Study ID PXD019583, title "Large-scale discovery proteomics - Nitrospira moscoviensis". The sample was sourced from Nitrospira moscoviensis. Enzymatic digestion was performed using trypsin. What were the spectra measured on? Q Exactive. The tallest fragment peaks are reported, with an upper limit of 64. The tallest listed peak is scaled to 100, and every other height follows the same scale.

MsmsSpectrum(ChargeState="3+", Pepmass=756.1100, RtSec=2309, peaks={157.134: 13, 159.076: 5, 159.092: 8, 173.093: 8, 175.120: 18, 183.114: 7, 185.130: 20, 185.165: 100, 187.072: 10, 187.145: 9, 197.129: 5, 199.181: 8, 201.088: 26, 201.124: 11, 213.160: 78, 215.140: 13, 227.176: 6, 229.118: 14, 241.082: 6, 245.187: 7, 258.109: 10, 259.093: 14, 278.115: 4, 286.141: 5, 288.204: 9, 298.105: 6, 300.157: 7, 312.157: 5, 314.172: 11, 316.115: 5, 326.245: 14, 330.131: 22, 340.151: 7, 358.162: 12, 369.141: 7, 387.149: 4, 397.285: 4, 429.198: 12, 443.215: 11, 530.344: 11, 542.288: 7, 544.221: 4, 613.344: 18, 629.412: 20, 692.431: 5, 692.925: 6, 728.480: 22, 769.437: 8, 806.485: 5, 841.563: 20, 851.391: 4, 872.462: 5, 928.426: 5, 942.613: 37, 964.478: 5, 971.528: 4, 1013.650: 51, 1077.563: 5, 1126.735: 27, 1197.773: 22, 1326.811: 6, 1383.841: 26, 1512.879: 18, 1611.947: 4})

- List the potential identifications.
  VIIAEEVEGEALATLVVNKLR
Confidence: almost certain, 99%

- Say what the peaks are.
  int IA-CO 157.134, int EG-CO 159.076, int AT 173.093, y1 175.120, int IA 185.130, a2 185.165, int EG 187.072, int TL-CO 187.145, int TL-H2O 197.129, int II-CO 199.181, int AE 201.088, int EV-CO 201.124, b2 213.160, int TL 215.140, int II 227.176, int EV 229.118, int EE-H2O 241.082, int GEA 258.109, int EE 259.093, int VEG 286.141, y2 288.204, int EGE-H2O 298.105, int IAE 314.172, int EGE 316.115, b3 326.245, int AEE 330.131, int EEV-H2O 340.151, int EEV 358.162, int EGEA 387.149, b4 397.285, int AEEV 429.198, int IAEE 443.215, y4 530.344, y5 629.412, y6 728.480, y15++ 806.485, y7 841.563, y8 942.613, y9 1013.650, y10 1126.735, y11 1197.773, y12 1326.811, y13 1383.841, y14 1512.879, y15 1611.947

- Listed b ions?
  b2, b3 and b4.

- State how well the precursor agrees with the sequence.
  The calculated m/z equals 756.1054; accordingly, the error equals +6.1 ppm.

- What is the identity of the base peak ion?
  m/z 185.165: a2, the first 2 residues (VI), charge 1+, minus CO.